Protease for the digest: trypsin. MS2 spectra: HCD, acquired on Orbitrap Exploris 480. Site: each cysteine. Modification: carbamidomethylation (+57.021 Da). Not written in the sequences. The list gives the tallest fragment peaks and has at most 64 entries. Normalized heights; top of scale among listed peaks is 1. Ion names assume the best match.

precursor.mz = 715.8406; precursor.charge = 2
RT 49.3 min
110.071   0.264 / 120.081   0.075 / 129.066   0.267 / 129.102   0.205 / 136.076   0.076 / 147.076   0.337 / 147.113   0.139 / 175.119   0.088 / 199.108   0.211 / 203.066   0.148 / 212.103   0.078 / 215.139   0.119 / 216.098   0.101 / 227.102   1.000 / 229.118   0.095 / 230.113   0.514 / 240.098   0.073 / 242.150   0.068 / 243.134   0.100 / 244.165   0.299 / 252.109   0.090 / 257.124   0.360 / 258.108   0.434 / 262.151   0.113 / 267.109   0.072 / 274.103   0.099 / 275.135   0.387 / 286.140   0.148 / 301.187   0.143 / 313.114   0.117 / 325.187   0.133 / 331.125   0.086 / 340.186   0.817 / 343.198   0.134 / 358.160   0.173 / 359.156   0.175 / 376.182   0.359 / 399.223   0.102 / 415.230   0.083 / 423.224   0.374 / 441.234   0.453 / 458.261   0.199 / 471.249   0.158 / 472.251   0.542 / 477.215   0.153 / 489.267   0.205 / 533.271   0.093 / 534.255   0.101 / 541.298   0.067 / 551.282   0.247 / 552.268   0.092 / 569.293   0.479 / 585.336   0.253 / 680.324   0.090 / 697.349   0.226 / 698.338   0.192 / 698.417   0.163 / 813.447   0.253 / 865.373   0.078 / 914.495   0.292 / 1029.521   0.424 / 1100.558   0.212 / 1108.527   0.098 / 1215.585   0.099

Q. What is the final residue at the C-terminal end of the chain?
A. Lysine, written K.

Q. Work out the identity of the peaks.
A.
mz,ion
129.066,b2
129.102,y1-H2O
147.113,y1
216.098,b3
244.165,y2
274.103,int(ASD)
313.114,b4-H2O
331.125,b4
399.223,int(DLIG)
415.230,y4
472.251,y5
585.336,y6
698.417,y7
813.447,y8
914.495,y9
1029.521,y10
1100.558,y11
1215.585,y12

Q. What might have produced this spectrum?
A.
1. GASDAN(deam)TDLIGGNPK, probability 98%

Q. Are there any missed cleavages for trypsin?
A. No missed cleavages.

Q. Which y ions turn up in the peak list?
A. y1, y2, y4, y5, y6, y7, y8, y9, y10, y11 and y12.

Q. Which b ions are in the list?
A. b2, b3 and b4.